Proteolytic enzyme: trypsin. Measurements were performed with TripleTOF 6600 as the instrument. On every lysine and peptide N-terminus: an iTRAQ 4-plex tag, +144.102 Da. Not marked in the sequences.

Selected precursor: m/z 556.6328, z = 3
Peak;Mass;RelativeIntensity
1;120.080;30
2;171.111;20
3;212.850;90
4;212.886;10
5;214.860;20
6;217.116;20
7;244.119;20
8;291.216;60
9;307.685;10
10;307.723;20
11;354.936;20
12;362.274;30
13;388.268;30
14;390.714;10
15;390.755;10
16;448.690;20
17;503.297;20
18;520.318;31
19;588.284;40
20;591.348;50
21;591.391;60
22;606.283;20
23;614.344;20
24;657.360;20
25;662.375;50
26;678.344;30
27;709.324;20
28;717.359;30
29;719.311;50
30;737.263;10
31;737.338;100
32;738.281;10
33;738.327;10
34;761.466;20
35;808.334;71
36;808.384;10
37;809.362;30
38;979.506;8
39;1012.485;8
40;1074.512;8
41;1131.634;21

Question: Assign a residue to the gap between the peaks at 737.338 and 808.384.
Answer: With a residue mass of 71.037, alanine (A) matches the gap of 71.046.

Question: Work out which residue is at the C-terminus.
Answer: Lysine, symbol K.

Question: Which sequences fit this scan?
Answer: {"ESGSTMAVVAAQTK": "99%"}

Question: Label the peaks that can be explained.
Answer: 291.22 = y(1)+, 503.30 = y(3)-NH3+, 520.32 = y(3)+, 588.28 = b(5)-H2O+, 591.35 = y(4)+, 606.28 = b(5)+, 662.38 = y(5)+, 709.32 = a(6)+, 719.31 = b(6)-H2O+, 737.34 = b(6)+, 761.47 = y(6)+, 808.38 = b(7)+

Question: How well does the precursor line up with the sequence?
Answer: Expected m/z 556.6341; deviation -2.3 ppm.

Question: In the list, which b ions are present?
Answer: b5, b6 and b7.

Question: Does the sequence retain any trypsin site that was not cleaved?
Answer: The peptide contains none.